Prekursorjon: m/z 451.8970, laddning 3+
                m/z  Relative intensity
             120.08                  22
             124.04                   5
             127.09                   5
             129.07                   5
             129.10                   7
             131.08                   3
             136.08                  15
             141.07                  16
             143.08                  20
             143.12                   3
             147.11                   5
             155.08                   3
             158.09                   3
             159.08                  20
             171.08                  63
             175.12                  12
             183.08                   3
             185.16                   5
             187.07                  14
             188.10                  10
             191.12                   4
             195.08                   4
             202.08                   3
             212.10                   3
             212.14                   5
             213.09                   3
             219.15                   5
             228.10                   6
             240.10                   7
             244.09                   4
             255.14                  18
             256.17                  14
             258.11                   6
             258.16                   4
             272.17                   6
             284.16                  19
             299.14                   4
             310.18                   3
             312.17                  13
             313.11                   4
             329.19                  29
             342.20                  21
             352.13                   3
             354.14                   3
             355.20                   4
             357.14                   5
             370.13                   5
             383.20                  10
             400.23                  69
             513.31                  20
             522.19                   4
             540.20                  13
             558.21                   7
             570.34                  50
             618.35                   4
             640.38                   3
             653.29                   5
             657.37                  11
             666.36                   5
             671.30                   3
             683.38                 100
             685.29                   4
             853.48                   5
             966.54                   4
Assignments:
y1+ +R	175.12
y2+ +P	272.17
y3+ +G	329.19
y4+ +A	400.23
y5+ +I	513.31
y6+ +G	570.34
y7+ +P(ox)	683.38
y7++	342.20
y9+ +GL	853.48
y10+ +P(ox)	966.54
b2+ +GE	187.07
b3+ +G	244.09
b7+	558.21
b8+ +L	671.30
y1-NH3+	158.09
y2-NH3+	255.14
y3-NH3+	312.17
y4-NH3+	383.20
y7-NH3+	666.36
b5-H2O+	370.13
b7-H2O+	540.20
b8-H2O+	653.29
a2+	159.08
GP-CO internal	127.09
AG internal	129.07
P(ox)G-CO internal	143.08
GP internal	155.08
P(ox)G internal	171.08
GGS internal	202.08
GSP(ox)-H2O internal	240.10
GSP(ox) internal	258.11
P(ox)GL internal	284.16
P(ox)GIA internal	355.20
Call: GEGGSP(ox)GLP(ox)GIAGPR [very likely]
Modified residues: oxidation on P6 and oxidation on P9 | Formula: C56H92N18O21 | Calculated mass: 1352.6684 Da | Intensity explained: 75% | Protein: Collagen alpha-1(III) chain (Col3a1, P08121) | Position in protein: 779-793 | Protein's organism: Mus musculus | Observed mass: 1352.669 Da | Order taken from the database: G1-E2, G4-S5

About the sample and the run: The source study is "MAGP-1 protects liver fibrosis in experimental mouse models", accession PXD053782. The material is from Mus musculus. The sample: material: liver extracellular matrix scaffold; genotype: wild type (Mfap2+/+ littermate); treatment: carbon tetrachloride (CCl4) injection; time: 8 weeks of CCl4; extract: decellularized insoluble matrix, in-solution digest. Proteolysis: trypsin. Run on LTQ Orbitrap Elite, fragmented with HCD.